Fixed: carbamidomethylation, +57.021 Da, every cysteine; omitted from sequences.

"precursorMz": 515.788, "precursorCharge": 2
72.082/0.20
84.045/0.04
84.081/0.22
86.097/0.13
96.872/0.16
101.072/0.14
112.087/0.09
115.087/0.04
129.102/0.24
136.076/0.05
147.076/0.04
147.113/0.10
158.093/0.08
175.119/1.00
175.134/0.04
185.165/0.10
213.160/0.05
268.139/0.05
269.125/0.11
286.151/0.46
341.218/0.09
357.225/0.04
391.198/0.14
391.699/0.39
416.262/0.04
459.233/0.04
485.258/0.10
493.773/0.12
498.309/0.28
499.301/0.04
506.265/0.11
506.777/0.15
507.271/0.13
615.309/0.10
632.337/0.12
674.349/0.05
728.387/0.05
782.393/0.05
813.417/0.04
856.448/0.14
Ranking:
  VTREELQR (95%)
Elemental formula: C42H75N15O15 | Observed mass: 1029.561 Da
Fragment matches: 175.119 [y1], 416.262 [y3], 674.349 [y5], 357.225 [b3], 615.309 [b5], 728.387 [b6], 856.448 [b7], 158.093 [y1-17], 286.151 [y2-17], 813.417 [y6-17], 506.777 [precursor-18^2], 507.271 [precursor-17^2], 72.082 [V immonium], 84.045 [E-18 immonium], 86.097 [L/I immonium], 101.072 [Q immonium], 112.087 [R-17 immonium]

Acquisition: The sample: organism: Synechococcus; treatment: cyanophage infection. Enzyme: trypsin. Acquired on Q Exactive with HCD.